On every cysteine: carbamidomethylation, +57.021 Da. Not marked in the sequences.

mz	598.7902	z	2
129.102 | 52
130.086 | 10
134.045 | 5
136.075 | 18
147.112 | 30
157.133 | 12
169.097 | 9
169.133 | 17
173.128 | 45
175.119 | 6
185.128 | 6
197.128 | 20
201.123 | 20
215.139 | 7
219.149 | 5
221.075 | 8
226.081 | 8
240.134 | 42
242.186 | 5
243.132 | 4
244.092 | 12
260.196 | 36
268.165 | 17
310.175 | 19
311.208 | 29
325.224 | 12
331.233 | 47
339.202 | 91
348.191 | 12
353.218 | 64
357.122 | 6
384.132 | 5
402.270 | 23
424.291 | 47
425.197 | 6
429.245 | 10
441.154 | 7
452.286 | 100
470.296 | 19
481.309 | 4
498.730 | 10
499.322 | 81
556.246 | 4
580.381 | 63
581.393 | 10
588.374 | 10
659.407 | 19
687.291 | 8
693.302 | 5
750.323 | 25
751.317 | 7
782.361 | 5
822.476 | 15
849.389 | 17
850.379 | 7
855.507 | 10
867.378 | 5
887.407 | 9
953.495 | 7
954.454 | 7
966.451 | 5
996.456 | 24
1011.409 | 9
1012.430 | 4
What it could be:
1. SLFVGHMDYK: 0.99
Mass error: -3.1 ppm; Share of listed intensity explained: 26%; Species: Cricetulus griseus; Residues whose order the peaks leave open: S1-L2
Fragment annotation:
* 129.102 = y1-H2O
* 130.086 = y1-NH3
* 136.075 = Y immonium
* 147.112 = y1
* 173.128 = a2
* 201.123 = b2
* 310.175 = y2
* 348.191 = b3
* 384.132 = HMD internal
* 425.197 = y3
* 429.245 = b4-H2O
* 441.154 = GHMD internal
* 498.730 = y8(2+)
* 556.246 = y4
* 693.302 = y5
* 750.323 = y6
* 849.389 = y7
* 887.407 = b8
* 996.456 = y8

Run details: Sample species: Cricetulus griseus. Experimental condition: strain: CHO-K1 (monoclonal antibody producing); material: cells; medium: SFM-II; treatment: 37 °C (no shift). The digest was prepared with trypsin. The instrument was Orbitrap Eclipse, and the fragmentation method was HCD.